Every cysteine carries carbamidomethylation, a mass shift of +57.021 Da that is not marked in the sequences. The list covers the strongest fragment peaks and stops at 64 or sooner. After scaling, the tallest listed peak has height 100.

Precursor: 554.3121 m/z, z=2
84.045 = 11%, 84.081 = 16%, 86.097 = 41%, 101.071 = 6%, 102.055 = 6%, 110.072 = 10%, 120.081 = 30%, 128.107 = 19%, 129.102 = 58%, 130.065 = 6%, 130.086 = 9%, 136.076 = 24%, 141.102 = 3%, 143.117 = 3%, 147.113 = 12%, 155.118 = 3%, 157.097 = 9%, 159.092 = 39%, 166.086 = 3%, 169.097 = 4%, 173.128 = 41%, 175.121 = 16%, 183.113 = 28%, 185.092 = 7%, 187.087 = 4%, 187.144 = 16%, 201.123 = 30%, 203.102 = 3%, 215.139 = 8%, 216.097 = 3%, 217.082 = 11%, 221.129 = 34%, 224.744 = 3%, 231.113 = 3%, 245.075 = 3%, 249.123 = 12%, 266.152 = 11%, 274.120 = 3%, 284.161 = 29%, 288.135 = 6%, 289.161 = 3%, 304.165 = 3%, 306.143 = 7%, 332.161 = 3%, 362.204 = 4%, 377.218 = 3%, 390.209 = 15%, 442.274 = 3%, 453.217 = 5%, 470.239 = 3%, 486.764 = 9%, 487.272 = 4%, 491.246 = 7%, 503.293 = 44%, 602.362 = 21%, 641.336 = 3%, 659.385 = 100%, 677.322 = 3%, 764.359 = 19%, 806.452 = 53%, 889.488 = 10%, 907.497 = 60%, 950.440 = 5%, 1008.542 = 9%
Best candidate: VTTFGVLTNR, 99%
Precursor mass error: +1.1 ppm
Cleavages seen: 9 of 9
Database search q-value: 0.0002
Source protein: Endonuclease/exonuclease/phosphatase domain-containing protein (BJF96_g9246, A0A2J8FC20)
Protein positions: 260-269
Species: Verticillium dahliae
Neutral mass: 1106.610 Da
Order not shown by the fragments: none
Peaks accounted for:
175.121,y1
289.161,y2
390.209,y3
503.293,y4
602.362,y5
659.385,y6
806.452,y7
907.497,y8
1008.542,y9
201.123,b2
889.488,y8-H2O
183.113,b2-H2O
284.161,b3-H2O
173.128,a2
129.102,int GV-CO
157.097,int GV
185.092,int TT-H2O
187.144,int LT-CO
203.102,int TT
215.139,int LT
216.097,int TN
221.129,int TF-CO
231.113,int TF-H2O
249.123,int TF
288.135,int TFG-H2O
304.165,int FGV
306.143,int TFG
86.097,imm(L/I)
120.081,imm(F)

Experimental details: Organism: Verticillium dahliae JR2. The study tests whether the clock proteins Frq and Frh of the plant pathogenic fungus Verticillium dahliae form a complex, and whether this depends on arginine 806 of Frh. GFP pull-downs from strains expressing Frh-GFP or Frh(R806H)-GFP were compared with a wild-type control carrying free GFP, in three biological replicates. Conditions of this sample: strain: JR2; material: mycelium; medium: simulated xylem medium; time: 2 days; extract: GFP pull-down eluate. The proteins underwent trypsin digestion. What were the spectra measured on? Q Exactive HF. Processing: isotope clusters collapsed and converted to charge 1; other peaks left as measured.